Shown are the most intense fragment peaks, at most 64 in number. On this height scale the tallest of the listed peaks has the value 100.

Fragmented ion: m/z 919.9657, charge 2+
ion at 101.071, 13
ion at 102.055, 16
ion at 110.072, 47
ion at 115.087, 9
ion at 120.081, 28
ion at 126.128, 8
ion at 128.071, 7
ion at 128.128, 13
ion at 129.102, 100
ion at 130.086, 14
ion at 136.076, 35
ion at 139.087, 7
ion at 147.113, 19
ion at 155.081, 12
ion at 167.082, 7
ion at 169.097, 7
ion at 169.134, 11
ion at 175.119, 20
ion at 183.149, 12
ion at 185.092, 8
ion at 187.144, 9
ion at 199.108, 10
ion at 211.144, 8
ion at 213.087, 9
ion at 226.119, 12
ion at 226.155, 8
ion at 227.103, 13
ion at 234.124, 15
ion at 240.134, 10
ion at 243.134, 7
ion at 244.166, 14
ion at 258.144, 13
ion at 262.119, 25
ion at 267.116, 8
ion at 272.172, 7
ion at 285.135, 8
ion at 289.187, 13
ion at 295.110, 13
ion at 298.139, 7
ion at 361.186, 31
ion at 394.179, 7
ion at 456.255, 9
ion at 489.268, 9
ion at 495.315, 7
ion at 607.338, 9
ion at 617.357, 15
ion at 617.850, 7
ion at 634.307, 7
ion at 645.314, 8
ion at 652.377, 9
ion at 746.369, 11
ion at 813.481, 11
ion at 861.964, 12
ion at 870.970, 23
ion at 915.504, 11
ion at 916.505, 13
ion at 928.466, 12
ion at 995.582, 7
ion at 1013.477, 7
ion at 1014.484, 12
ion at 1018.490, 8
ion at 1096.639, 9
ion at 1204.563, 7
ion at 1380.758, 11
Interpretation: NFVFHTLS[Phospho]PVKAEAAK, very high
Share of listed intensity explained: 48%
Bonds covered: 8 of 15
Taxon: Homo sapiens
Precursor neutral mass: 1837.917 Da
Assigned peaks: 129.10 = y1-H2O, 110.07 = imm H, 361.19 = b3, 120.08 = imm F, 262.12 = b2, 870.97 = p-H3PO4 2+, 147.11 = y1, 102.06 = imm E, 617.36 = y6, 234.12 = a2, 130.09 = y1-NH3, 289.19 = y3, 928.47 = b8-H3PO4, 813.48 = y8, 1380.76 = y13-H3PO4, 1096.64 = y11-H3PO4, 489.27 = y5, 645.31 = b5, 995.58 = y10-H3PO4, 1204.56 = b10-H2O

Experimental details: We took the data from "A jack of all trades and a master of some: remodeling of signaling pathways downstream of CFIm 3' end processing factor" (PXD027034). Derived from Homo sapiens. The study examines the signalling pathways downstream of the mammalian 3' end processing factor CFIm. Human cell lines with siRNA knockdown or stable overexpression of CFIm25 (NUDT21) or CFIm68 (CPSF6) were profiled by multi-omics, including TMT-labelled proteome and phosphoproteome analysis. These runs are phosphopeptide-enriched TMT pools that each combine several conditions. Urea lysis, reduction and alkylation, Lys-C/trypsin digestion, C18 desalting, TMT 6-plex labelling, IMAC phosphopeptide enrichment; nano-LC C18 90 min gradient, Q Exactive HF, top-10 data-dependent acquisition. Sample conditions: material: cultured cells (cell line). Tandem mass spectra were obtained on Q Exactive HF.